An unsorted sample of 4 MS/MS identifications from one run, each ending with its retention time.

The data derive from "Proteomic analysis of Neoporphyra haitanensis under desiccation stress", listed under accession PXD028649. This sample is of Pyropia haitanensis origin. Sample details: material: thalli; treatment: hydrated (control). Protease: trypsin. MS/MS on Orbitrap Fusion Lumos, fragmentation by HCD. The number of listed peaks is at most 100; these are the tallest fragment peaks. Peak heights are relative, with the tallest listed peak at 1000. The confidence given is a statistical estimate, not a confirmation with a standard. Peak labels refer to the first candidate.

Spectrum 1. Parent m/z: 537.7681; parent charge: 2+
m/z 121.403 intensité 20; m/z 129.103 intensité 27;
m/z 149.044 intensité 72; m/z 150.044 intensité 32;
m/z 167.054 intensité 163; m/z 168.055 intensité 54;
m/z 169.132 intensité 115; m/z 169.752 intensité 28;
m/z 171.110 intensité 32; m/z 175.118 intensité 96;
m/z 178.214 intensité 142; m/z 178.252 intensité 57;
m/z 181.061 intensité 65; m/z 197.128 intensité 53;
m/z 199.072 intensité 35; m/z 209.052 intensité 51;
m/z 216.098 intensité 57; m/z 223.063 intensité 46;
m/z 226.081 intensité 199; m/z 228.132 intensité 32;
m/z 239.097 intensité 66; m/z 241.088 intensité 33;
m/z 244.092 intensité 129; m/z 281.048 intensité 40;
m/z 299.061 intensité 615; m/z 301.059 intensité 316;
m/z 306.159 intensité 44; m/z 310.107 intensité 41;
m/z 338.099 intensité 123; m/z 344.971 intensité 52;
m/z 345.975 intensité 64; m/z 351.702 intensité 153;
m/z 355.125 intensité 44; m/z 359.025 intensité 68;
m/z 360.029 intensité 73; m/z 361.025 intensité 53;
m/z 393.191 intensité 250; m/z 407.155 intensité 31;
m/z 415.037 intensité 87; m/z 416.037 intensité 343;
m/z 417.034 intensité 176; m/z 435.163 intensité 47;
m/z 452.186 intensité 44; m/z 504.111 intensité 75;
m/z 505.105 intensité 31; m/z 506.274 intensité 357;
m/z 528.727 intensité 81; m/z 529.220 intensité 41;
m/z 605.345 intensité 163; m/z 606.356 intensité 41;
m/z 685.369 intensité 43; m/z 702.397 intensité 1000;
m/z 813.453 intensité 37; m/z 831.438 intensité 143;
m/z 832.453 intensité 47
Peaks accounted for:
175.118  y1+
306.159  y2+
393.191  y3+
506.274  y4+
605.345  y5+
702.397  y6+
351.702  y6++
831.438  y7+
244.092  b2+
685.369  y6-NH3+
226.081  b2-H2O+
355.125  b3-H2O+
216.098  a2+
169.132  int(PV-CO)
197.128  int(PV)
Likeliest peptide: ENEPVLSMR (confident, 99%)
Recorded at 23.9 min

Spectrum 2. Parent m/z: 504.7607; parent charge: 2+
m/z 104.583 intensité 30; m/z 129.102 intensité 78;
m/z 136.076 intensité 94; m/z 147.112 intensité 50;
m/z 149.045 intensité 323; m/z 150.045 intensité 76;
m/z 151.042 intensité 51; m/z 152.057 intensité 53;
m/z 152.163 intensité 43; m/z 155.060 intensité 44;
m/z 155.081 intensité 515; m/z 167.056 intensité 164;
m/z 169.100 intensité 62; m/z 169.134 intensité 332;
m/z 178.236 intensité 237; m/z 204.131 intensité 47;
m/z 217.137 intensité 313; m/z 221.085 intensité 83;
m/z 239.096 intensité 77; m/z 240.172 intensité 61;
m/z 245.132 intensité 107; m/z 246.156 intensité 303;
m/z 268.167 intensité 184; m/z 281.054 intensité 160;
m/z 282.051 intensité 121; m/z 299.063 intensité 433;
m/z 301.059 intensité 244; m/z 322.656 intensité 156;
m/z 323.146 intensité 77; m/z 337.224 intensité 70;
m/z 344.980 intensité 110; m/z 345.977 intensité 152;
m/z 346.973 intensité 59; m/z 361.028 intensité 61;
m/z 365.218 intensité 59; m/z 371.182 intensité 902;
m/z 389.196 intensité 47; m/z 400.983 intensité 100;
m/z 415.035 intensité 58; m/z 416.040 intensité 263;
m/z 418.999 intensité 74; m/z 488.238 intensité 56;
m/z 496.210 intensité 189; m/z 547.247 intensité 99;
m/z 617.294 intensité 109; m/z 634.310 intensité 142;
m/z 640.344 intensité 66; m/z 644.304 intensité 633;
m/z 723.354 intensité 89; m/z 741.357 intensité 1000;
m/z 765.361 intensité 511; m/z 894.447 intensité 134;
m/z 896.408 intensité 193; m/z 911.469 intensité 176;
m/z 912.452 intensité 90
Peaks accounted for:
246.156  y2+
547.247  y5+
644.304  y6+
322.656  y6++
741.357  y7+
371.182  y7++
911.469  y9+
155.081  b2+
268.167  b3+
365.218  b4+
723.354  y7-H2O+
894.447  y9-NH3+
240.172  a3+
337.224  a4+
496.210  int(PPGED)
Likeliest peptide: PGLPPGEDAR (confident, 99%)
Recorded at 10.7 min

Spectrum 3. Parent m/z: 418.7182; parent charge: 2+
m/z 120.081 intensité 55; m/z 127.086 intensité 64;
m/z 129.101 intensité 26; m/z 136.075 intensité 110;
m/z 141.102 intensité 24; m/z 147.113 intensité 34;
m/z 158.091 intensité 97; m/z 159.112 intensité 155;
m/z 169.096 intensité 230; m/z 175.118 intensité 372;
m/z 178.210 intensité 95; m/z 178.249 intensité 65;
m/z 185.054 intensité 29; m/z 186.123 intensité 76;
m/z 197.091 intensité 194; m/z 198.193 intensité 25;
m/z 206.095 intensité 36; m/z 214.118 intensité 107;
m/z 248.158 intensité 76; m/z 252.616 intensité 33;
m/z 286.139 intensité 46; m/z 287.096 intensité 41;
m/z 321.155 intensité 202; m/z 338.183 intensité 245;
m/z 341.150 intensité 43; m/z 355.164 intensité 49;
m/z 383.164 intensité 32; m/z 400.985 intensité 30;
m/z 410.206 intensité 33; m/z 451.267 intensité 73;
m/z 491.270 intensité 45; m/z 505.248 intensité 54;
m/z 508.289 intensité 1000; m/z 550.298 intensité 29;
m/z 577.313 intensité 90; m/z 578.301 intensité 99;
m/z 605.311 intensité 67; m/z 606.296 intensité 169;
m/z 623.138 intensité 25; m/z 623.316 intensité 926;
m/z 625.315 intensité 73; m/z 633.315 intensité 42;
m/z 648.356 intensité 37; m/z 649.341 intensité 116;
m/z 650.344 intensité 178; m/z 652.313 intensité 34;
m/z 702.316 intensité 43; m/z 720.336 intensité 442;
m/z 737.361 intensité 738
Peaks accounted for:
175.118  y1+
338.183  y2+
451.267  y3+
508.289  y4+
623.316  y5+
737.361  y7+
214.118  b3+
158.091  y1-NH3+
321.155  y2-NH3+
605.311  y5-H2O+
606.296  y5-NH3+
720.336  y7-NH3+
129.101  a2+
186.123  a3+
410.206  p-NH3++
286.139  int(DGI)
136.075  Y immonium
Likeliest peptide: VGGDGIYR (confident, 99%)
Recorded at 11.3 min

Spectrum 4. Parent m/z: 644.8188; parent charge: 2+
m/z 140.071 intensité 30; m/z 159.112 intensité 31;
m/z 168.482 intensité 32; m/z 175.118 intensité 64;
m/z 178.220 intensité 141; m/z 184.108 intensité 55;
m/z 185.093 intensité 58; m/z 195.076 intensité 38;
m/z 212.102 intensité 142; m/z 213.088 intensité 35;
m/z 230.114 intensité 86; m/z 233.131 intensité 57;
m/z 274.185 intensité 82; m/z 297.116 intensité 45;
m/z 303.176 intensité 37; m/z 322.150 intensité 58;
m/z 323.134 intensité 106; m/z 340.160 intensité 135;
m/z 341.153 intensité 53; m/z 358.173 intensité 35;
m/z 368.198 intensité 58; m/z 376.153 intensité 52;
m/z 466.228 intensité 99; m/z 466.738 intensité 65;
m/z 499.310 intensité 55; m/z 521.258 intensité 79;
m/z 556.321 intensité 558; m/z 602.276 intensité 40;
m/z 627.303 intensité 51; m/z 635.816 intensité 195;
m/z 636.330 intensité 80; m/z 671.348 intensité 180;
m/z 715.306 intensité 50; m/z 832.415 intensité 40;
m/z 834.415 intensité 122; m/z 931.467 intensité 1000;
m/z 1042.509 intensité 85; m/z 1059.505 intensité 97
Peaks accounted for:
175.118  y1+
303.176  y2+
556.321  y5+
671.348  y6+
834.415  y7+
931.467  y8+
466.228  y8++
1059.505  y9+
230.114  b2+
358.173  b3+
1042.509  y9-NH3+
212.102  b2-H2O+
213.088  b2-NH3+
340.160  b3-H2O+
715.306  b6-H2O+
635.816  p-H2O++
376.153  int(PYN(deam))
Likeliest peptide: QTQPYN(deam)GPVQR (confident, 99%)
Recorded at 11.3 min